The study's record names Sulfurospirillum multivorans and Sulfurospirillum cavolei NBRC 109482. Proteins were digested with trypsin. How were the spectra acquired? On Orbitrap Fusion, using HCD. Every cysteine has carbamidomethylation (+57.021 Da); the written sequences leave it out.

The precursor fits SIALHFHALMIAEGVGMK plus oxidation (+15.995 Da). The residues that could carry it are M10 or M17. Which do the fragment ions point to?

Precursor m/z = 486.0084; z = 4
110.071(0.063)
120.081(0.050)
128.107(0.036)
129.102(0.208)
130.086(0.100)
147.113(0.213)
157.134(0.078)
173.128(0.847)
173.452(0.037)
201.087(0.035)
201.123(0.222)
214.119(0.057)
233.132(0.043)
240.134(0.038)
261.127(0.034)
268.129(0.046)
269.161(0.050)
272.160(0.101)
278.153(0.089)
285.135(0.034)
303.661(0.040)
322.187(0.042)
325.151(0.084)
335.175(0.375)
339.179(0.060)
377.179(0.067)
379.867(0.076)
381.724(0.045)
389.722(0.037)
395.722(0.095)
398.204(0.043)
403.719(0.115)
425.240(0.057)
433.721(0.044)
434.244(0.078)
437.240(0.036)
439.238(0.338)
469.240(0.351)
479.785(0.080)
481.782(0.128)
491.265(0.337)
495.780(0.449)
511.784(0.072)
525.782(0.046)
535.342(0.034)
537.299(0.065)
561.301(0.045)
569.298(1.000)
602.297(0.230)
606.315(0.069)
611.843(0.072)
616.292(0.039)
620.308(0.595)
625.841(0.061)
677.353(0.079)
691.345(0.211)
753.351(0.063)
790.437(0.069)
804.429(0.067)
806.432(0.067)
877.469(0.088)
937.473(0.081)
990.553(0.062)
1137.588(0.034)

Modification at M10 explains y3 at 335.175, b10^2 at 569.298 and y6 at 620.308; modification at M17 does not. So it is M10: SIALHFHALM(+15.99)IAEGVGMK.

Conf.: 0.99
Labelled peaks:
147.11	y1
278.15	y2
335.18	y3
434.24	y4
491.27	y5
620.31	y6
691.35	y7
804.43	y8
201.12	b2
272.16	b3
806.43	b7
403.72	b7^2
877.47	b8
439.24	b8^2
990.55	b9
495.78	b9^2
1137.59	b10
569.30	b10^2
379.87	b10^3
625.84	b11^2
129.10	y1-H2O
130.09	y1-NH3
261.13	y2-NH3
602.30	y6-H2O
173.13	a2
201.09	int AE
214.12	int GVG
285.14	int HF
322.19	int ALH
110.07	imm. H
120.08	imm. F